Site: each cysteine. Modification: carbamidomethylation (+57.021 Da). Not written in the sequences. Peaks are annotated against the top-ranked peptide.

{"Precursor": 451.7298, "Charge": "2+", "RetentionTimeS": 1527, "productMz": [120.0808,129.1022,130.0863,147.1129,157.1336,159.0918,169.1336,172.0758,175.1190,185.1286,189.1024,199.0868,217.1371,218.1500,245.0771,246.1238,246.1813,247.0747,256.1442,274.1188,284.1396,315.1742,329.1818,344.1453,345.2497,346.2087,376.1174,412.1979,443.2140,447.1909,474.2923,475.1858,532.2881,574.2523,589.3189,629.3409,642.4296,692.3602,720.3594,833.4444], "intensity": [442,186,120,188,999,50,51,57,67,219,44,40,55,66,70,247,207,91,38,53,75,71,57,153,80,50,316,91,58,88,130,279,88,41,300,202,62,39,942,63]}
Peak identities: y1 +K = 147.1129 | y2 +A = 218.1500 | y3 +Q = 346.2087 | y4 +W = 532.2881 | y5 +P = 629.3409 | y5++ = 315.1742 | b2 +WS = 274.1188 | y1-H2O = 129.1022 | y1-NH3 = 130.0863 | y3-NH3 = 329.1818 | a2 = 246.1238 | p-NH3++ = 443.2140 | imm(W) = 159.0918
Candidate: WSPWQAK
Reliability: 99%
PTMs: none; Elemental formula: C44H59N11O10; Intensity explained: 22%; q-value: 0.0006; Source protein: Cytoplasmic dynein 1 heavy chain 1 (DYNC1H1, Q14204); Location: 2545-2551; Taxon: Homo sapiens; Order not fixed by the main ion series: W1-S2

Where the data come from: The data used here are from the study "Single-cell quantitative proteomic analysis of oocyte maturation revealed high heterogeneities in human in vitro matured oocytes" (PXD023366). The origin of the sample is Homo sapiens. Recorded for this sample: material: oocyte (single cell); time: germinal vesicle stage; treatment: none (immature). The proteins had been digested by trypsin. The peptide ions were fragmented by HCD; the mass spectrometer was Q Exactive HF.